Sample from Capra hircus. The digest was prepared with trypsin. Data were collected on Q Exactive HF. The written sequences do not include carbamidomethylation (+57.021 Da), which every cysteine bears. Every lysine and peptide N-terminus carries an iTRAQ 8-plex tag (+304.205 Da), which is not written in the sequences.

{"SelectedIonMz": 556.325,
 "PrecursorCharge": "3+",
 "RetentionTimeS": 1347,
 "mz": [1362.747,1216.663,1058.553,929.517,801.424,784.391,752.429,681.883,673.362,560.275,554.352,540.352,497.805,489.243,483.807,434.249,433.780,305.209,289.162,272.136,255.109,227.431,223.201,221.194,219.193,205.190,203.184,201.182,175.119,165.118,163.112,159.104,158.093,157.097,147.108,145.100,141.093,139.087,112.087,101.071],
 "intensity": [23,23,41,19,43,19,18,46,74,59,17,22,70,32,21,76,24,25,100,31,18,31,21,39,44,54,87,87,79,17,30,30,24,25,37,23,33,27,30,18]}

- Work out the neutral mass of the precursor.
  The value is 1665.953 Da, the product of (m/z − 1.00728) and 3.

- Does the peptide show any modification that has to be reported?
  None.

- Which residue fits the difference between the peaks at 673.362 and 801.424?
  With a residue mass of 128.059, glutamine (Q) matches the gap of 128.062.

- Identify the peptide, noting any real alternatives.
  EKQLAAENR
ID confidence: 99%

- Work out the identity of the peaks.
  y2 (289.162), y1 (175.119), b1 (434.249), y6 (673.362), b3²⁺ (497.805), y5 (560.275), y7 (801.424), y4 (489.243), y2-NH3 (272.136), Imm-R-NH3 (112.087), b2²⁺ (433.780), y1-NH3 (158.093), y7-NH3 (784.391), Imm-Q (101.071), b4²⁺ (554.352)

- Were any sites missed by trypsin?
  No cut occurred after K2, so the count is 1.

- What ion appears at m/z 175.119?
  The ion observed at m/z 175.119 is y1. It represents the last residue (R), charge 1+.

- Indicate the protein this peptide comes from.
  Myosin-9 (A0A8C2N6Z5), residues 898 to 906; number of other genes with the same peptide: 6.

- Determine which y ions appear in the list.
  y1, y2, y4, y5, y6 and y7.